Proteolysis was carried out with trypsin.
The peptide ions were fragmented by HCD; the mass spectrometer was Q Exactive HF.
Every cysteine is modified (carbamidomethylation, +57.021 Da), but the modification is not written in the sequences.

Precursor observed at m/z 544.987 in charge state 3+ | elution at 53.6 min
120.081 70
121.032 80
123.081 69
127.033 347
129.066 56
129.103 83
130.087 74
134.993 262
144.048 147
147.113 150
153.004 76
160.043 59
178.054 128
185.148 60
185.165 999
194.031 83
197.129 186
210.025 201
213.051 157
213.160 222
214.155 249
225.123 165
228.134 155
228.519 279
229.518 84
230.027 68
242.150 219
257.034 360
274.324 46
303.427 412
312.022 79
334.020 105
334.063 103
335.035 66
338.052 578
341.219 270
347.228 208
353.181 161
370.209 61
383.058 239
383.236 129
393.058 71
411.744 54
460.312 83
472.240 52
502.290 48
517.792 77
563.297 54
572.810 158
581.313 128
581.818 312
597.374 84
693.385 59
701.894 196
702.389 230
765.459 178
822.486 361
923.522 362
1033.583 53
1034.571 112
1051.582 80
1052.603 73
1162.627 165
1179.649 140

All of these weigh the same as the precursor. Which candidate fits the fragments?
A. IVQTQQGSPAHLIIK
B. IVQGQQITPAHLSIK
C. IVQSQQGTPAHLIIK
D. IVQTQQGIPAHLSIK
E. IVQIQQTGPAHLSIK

Answer: E, IVQIQQTGPAHLSIK. Matches among the b and y ions: 3 for A, 8 for B, 3 for C, 8 for D and 13 for E.

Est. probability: 0.99
Ions assigned:
- a2, 185.165
- y9, 923.522
- y8, 822.486
- y11-NH3++, 581.818
- b3, 341.219
- internal-QI-CO, 214.155
- y13-NH3++, 702.389
- b2, 213.160
- internal-QI, 242.150
- y3, 347.228
- y13-H2O++, 701.894
- y7, 765.459
- y11-NH3, 1162.627
- internal-VQ, 228.134
- y1, 147.113
- y11, 1179.649
- y7++, 383.236
- y11-H2O++, 581.313
- y10-NH3, 1034.571
- y5, 597.374
- y1-H2O, 129.103
- y4, 460.312
- y10, 1051.582
- y10-NH3++, 517.792
- y1-NH3, 130.087
- internal-QIQ, 370.209
- b6-NH3, 693.385
- y8++, 411.744
- y10-H2O, 1033.583